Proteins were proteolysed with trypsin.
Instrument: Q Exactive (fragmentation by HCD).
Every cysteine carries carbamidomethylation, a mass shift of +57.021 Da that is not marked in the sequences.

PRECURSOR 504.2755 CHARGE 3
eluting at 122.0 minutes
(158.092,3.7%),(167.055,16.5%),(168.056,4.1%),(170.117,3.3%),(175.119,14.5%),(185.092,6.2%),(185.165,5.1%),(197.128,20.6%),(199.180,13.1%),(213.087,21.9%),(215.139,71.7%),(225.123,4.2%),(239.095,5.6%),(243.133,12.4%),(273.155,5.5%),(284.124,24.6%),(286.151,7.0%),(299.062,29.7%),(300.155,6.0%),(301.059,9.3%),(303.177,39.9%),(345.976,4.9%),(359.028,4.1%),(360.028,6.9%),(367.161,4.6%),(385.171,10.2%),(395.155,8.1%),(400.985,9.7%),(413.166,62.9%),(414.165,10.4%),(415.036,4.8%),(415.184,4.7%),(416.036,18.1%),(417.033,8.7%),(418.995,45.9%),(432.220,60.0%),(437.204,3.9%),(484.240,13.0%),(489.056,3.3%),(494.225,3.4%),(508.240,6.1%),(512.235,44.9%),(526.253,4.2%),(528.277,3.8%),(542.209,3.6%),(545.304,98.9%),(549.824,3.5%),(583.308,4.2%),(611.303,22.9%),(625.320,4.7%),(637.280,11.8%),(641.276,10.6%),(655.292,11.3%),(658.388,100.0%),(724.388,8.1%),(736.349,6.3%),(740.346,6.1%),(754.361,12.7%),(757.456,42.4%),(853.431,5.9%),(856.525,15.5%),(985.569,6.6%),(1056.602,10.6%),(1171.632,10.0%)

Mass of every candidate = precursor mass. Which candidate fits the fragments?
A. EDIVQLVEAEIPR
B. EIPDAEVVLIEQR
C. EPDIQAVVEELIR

Option B, EIPDAEVVLIEQR. Ion matches (b and y): 1 for A, 16 for B and 2 for C.

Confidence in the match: 0.99
Assigned peaks: y1-NH3 (158.092), y1 (175.119), PD-CO internal (185.092), PD internal (213.087), a2 (215.139), b2-H2O (225.123), b2 (243.133), y4++ (273.155), PDA internal (284.124), y2-NH3 (286.151), AEV internal (300.155), y2 (303.177), PDAE internal (413.166), DAEV internal (415.184), y3 (432.220), b4-H2O (437.204), b5-H2O (508.240), PDAEV internal (512.235), b5 (526.253), y4-NH3 (528.277), y4 (545.304), PDAEVV internal (611.303), b6-H2O (637.280), b6 (655.292), y5 (658.388), b7-H2O (736.349), b7 (754.361), y6 (757.456), b8 (853.431), y7 (856.525), y8 (985.569), y9 (1056.602), y10 (1171.632)